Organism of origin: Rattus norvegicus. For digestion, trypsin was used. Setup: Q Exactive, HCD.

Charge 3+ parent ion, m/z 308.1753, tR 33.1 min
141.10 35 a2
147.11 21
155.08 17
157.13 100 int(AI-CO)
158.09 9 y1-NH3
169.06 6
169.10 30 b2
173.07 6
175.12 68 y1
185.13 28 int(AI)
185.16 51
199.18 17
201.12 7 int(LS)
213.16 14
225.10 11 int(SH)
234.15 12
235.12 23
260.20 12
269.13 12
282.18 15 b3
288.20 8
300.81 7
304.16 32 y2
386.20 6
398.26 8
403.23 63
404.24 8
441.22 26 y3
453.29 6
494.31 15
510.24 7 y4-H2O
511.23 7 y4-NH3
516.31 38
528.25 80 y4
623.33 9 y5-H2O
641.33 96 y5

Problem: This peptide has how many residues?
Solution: Residue count: 8.

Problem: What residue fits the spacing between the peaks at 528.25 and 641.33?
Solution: The gap comes to 113.08. The residue that fits is leucine or isoleucine (L/I), residue mass 113.08.

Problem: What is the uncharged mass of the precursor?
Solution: 921.504 Da, the result of (m/z minus 1.00728) times 3.

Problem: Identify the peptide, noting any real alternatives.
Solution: PAILSHER (99%)